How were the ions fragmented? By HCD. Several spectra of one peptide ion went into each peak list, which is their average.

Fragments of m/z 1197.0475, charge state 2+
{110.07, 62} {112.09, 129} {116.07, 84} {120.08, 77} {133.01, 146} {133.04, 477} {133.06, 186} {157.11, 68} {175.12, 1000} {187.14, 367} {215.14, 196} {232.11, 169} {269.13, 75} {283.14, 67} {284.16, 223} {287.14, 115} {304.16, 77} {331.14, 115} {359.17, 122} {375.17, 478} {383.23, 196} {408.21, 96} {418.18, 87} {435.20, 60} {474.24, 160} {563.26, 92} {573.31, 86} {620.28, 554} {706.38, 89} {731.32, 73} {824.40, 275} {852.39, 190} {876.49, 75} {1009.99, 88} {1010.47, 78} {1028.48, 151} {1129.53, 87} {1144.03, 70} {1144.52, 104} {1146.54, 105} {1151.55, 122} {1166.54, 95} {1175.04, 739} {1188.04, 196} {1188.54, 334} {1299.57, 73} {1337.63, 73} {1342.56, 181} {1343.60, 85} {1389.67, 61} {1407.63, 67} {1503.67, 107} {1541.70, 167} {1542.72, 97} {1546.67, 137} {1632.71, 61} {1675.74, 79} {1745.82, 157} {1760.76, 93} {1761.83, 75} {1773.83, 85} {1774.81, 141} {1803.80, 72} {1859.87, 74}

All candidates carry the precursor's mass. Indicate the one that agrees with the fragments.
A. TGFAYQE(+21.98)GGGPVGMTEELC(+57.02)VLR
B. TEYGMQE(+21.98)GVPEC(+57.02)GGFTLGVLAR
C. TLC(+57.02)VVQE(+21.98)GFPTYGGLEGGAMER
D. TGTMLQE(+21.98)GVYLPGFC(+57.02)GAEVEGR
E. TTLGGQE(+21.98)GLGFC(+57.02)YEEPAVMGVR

C
Matched b and y ion counts: 2 for A, 2 for B, 15 for C, 3 for D and 2 for E.

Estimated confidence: secure
Annotated peaks:
* 112.09 = Imm-R-NH3
* 120.08 = Imm-F
* 133.04 = Imm-C(cam)
* 157.11 = y(1)-H2O
* 175.12 = y(1)
* 187.14 = a(2)
* 215.14 = b(2)
* 287.14 = y(2)-NH3
* 304.16 = y(2)
* 359.17 = C(+57.02)VV internal
* 375.17 = b(3)
* 418.18 = y(3)-NH3
* 435.20 = y(3)
* 474.24 = b(4)
* 563.26 = y(5)
* 573.31 = b(5)
* 620.28 = y(6)
* 731.32 = y(7)-H2O
* 824.40 = a(7)
* 852.39 = b(7)
* 1009.99 = y(19)²⁺
* 1010.47 = y(19)²⁺ 13C
* 1146.54 = y(21)²⁺
* 1188.04 = precursor-H2O²⁺
* 1188.54 = precursor-NH3²⁺
* 1337.63 = y(13)
* 1541.70 = y(15)
* 1542.72 = y(15) 13C
* 1675.74 = y(16)-NH3
* 1745.82 = a(16)
* 1773.83 = b(16)
* 1774.81 = b(16) 13C
* 1803.80 = y(17)-NH3